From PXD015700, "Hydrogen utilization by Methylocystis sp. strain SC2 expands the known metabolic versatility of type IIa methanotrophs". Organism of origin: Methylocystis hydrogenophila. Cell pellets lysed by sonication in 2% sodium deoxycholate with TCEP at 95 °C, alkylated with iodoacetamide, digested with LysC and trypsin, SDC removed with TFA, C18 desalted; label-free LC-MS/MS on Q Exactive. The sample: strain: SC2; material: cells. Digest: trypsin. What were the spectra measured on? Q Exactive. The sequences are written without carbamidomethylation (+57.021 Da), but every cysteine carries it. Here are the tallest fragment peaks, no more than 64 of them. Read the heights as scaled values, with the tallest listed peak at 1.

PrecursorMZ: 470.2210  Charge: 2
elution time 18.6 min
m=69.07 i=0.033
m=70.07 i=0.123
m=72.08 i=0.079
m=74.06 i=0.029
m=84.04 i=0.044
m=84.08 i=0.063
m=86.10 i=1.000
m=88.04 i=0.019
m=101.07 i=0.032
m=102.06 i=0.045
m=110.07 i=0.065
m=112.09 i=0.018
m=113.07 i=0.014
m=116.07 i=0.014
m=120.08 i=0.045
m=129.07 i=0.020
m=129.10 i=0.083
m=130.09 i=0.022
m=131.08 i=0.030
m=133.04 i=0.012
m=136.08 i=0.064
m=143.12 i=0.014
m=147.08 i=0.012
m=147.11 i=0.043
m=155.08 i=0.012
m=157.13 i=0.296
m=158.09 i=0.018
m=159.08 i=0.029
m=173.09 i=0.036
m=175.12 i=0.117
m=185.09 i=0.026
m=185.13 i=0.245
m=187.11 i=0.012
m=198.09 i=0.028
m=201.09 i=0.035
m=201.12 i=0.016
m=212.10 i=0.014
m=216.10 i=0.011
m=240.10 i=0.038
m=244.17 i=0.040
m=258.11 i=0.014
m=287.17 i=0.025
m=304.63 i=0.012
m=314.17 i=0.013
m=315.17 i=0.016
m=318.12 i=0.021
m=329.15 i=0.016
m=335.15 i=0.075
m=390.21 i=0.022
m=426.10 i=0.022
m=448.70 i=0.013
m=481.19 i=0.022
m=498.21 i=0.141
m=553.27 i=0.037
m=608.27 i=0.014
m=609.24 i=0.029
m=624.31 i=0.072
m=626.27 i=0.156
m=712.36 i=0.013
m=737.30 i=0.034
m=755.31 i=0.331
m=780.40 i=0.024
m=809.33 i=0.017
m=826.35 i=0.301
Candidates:
  IAEQYCR (0.99)
Modifications: only the fixed ones
Mass error: -0.6 ppm
Explained intensity: 73%
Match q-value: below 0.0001
Order taken from the database: none
Fragment assignments:
y1	175.12
y2	335.15
y3	498.21
y4	626.27
y5	755.31
y6	826.35
b2	185.13
b3	314.17
y1-NH3	158.09
y2-NH3	318.12
y3-NH3	481.19
y4-H2O	608.27
y4-NH3	609.24
y5-H2O	737.30
y6-NH3	809.33
a2	157.13
internal-AE-CO	173.09
internal-AE	201.09
internal-EQ-H2O	240.10
internal-EQ	258.11
internal-AEQ	329.15
imm E-H2O	84.04
imm L/I	86.10
imm Q	101.07
imm E	102.06
imm R-NH3	112.09
imm C(cam)	133.04
imm Y	136.08